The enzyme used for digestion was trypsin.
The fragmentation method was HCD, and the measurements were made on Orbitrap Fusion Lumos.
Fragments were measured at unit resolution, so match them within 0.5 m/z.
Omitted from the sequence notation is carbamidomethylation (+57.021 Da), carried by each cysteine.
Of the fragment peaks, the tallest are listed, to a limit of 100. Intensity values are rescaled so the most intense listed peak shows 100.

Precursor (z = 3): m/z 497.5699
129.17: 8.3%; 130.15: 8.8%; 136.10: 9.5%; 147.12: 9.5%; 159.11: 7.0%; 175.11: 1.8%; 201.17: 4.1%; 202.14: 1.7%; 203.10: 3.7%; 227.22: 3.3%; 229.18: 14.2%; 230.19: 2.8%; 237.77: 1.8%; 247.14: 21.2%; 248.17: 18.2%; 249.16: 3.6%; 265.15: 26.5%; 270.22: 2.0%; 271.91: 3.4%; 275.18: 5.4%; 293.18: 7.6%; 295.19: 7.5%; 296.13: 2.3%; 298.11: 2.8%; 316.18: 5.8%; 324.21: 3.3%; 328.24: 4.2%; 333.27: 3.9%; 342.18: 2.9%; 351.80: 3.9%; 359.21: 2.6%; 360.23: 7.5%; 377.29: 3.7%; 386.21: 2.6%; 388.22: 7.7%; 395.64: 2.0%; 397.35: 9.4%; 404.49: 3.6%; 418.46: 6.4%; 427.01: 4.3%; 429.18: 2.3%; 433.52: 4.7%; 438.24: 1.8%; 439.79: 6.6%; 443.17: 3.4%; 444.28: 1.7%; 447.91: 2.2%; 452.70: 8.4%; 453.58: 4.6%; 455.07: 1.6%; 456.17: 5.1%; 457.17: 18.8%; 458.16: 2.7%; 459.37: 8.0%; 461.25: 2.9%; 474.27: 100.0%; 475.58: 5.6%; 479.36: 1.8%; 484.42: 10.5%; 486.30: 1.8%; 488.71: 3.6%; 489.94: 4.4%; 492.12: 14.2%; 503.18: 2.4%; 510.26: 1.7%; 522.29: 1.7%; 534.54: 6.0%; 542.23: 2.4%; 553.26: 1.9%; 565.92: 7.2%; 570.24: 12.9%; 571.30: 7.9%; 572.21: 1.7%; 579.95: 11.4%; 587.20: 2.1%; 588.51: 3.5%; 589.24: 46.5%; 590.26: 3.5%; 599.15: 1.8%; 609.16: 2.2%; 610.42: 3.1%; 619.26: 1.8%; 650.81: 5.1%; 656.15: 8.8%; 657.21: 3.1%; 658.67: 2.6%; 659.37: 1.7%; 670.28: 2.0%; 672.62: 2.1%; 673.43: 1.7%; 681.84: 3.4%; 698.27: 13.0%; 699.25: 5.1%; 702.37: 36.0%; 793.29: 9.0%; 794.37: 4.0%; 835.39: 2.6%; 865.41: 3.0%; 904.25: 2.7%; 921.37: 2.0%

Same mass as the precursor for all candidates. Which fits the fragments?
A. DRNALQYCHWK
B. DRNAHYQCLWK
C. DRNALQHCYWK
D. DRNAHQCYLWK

DRNALQHCYWK, option C. Matched ions (b and y): 17 for A, 13 for B, 22 for C and 13 for D.

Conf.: secure
Assignments: 136.10 [Y immonium], 147.12 [y1], 159.11 [W immonium], 229.18 [b4^2+], 265.15 [y5^3+], 386.21 [b3], 397.35 [y5^2+], 457.17 [b4], 458.16 [b4 iso1], 459.37 [y10^3+], 461.25 [y6^2+], 570.24 [b5], 579.95 [b9^2+], 656.15 [y4], 657.21 [y4 iso1], 698.27 [b6], 699.25 [b6 iso1], 793.29 [y5], 794.37 [y5 iso1], 835.39 [b7], 921.37 [y6]